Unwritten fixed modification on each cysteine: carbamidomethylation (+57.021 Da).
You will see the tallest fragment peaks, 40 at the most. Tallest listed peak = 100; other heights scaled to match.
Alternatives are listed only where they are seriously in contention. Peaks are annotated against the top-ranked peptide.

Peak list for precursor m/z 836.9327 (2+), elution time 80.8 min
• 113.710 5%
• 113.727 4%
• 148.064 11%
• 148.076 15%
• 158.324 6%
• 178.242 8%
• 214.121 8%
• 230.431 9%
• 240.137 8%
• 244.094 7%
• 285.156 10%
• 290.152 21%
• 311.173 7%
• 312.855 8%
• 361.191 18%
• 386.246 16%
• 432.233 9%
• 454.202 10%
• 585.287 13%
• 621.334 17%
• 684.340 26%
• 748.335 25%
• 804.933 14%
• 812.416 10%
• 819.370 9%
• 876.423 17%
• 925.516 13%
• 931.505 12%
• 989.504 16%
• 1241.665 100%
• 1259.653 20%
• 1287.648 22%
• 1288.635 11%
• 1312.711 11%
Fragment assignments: 454.202 -> b4-H2O, 585.287 -> b5, 748.335 -> y6, 804.933 -> p-CH4SO^2, 876.423 -> y7, 925.516 -> y8-CH4SO, 989.504 -> y8, 1312.711 -> y11-H2O
Proposed sequence: EVNELVLKPAEEM[Oxidation]R - 90%
Modified residues: oxidation on M13
Formula: C71H121N19O25S
Calculated mass: 1671.8502 Da
Precursor mass error: +0.4 ppm
Matched intensity: 23%
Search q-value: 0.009
From protein: Ubiquitin carboxyl-terminal hydrolase 14 (usp-14, Q17361)
Taxon: Caenorhabditis elegans
Precursor neutral mass: 1671.851 Da

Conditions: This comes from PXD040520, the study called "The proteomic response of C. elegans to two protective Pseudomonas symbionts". Sample: Caenorhabditis elegans. Sample conditions: material: whole body; genotype: wild type; treatment: Pseudomonas lurida MYb11; time: 12 h post L4 (young adult); medium: peptone-free medium plates. Proteins were digested with trypsin. The fragmentation method was HCD, and the measurements were made on Orbitrap Fusion Lumos.